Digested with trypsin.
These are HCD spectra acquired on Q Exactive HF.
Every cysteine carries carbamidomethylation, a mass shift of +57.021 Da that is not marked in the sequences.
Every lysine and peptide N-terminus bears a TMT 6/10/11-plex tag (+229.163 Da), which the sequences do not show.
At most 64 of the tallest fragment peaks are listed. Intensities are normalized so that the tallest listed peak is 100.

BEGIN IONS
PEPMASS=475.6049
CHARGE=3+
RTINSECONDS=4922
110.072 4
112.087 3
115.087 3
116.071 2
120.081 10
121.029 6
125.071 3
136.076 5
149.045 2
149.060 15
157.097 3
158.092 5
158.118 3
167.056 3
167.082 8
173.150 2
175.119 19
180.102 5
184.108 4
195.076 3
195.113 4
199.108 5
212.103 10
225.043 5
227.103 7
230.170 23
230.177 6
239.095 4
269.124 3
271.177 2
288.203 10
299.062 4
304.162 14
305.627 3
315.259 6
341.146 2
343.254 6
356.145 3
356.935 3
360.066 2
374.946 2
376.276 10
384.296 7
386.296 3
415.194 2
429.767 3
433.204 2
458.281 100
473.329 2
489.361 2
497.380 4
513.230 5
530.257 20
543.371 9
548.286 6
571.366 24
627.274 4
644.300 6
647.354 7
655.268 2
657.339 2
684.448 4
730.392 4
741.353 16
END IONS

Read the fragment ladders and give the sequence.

For the precursor at m/z 475.6049 in charge state 3+, the neutral mass is 1423.793 Da.

y ions: C-terminus first, starting mass water plus a proton (19.018):
y1 175.119: +156.101 = R
y2 304.162: +129.043 = E
y3 433.204: +129.042 = possibly E
y4 530.257: +97.053 = P
y5 644.300: +114.043 = N
y6 741.353: +97.053 = P
Beyond the last y ion, up to the whole peptide (MH+): 683.45 = a gap (residues unknown)

b series, N-terminal end first, starting from the mass of a proton (1.007):
b1 343.254: +342.247 = L/I with the terminal +229.16
b2 458.281: +115.027 = D
b3 571.366: +113.085 = L/I
b4 684.448: +113.082 = L/I

Result: LDLLPNP[129.042]ER, incomplete where a mass is shown. Read L as L or I.

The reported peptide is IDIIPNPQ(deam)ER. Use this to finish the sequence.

- Q(deam): calculated 129.043, observed 129.042
The whole peptide comes to 1423.787 Da, against 1423.793 measured.

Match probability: 99%
What each peak is:
- b_2, 458.28
- b_3, 571.37
- intact tag, 230.17
- y_4, 530.26
- y_1, 175.12
- y_6, 741.35
- y_2, 304.16
- int(PN), 212.10
- a_3, 543.37
- int(PQ(deam)), 227.10
- b_1, 343.25
- y_5, 644.30
- a_1, 315.26
- y_1-NH3, 158.09
- y_4-NH3, 513.23
- int(PQ(deam)-CO), 199.11
- b_4, 684.45
- y_5-NH3, 627.27
- int(PN-CO), 184.11
- R-NH3 immonium, 112.09
- int(PQ(deam)E), 356.15
- y_3, 433.20
- int(NPQ(deam)), 341.15
- y_3-H2O, 415.19